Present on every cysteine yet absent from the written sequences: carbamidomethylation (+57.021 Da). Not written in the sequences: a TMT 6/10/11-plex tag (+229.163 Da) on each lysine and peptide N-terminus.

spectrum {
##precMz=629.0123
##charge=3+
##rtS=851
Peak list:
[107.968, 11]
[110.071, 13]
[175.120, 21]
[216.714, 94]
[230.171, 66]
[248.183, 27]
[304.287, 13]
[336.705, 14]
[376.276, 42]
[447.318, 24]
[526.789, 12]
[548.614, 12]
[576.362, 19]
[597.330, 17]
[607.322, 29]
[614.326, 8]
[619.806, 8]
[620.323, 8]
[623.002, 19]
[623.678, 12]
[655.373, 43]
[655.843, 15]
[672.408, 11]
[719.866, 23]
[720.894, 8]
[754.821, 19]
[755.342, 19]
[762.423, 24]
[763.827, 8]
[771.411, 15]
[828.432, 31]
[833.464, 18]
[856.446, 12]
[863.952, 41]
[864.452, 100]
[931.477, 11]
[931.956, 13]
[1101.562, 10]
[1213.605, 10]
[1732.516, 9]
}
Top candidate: NTARPPGEAGEEAK, firm, 99%
PTMs: only the fixed ones | Molecular formula: C74[13C]8H135N21[15N]2O27 | Calculated monoisotopic mass: 1884.0107 Da | Precursor mass error: +2.3 ppm | Matched intensity: 40% | Bond coverage: 8 of 13 | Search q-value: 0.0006 | Organism: Rattus norvegicus | Observed mass: 1884.015 Da | Order taken from the database: A3-R4, P5-E8, G10-E11
Labelled peaks:
230.171 tag ion
336.705 b4++
376.276 y1+
447.318 y2+
526.789 b8++
576.362 y3+
607.322 y10++
623.002 p-H2O+++
655.373 b4-NH3+
672.408 b4+
719.866 b12++
720.894 y12++
762.423 y5+
771.411 y13++
833.464 y6+

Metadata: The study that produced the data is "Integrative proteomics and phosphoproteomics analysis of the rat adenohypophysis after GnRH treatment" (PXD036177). Source organism: Rattus norvegicus. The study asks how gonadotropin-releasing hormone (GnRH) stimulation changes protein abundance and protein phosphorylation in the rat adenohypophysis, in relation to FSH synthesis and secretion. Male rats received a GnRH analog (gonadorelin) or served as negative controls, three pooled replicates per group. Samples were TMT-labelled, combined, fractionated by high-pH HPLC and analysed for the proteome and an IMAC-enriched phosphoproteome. Conditions of this sample: material: adenohypophysis; multiplexed conditions: negative control and GnRH (gonadorelin) treated. Cleaved with trypsin. Data were collected with HCD fragmentation on Q Exactive HF.